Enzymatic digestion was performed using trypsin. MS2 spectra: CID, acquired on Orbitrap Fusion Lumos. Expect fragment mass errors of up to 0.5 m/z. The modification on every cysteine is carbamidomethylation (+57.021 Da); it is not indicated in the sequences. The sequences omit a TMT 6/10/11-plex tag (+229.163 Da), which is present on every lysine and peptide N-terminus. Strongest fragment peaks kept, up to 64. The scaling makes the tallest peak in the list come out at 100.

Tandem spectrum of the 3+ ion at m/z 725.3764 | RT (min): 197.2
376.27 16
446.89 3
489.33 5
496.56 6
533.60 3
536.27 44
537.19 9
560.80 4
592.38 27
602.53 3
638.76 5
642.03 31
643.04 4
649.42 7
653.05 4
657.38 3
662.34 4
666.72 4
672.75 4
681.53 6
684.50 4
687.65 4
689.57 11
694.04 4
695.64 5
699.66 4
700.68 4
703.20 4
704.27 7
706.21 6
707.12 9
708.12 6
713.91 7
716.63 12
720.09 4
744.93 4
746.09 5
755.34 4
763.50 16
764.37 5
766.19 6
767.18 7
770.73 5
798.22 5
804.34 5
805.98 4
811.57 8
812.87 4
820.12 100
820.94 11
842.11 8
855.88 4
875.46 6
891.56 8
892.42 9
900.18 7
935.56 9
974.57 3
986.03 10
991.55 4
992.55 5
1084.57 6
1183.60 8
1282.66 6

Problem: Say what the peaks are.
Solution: {"y1": 376.27, "y2": 536.27, "y3": 649.42, "y4": 763.50, "y5": 892.42, "y6": 991.55, "b7": 1084.57, "b8": 1183.60, "b8^2": 592.38, "b9": 1282.66, "b9^2": 642.03, "b12^2": 820.12, "y5-NH3": 875.46, "y6-NH3": 974.57, "y2+i": 537.19, "y4+i": 764.37}

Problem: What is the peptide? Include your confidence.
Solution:
#1 VFNEYSDVVENLCK (firm)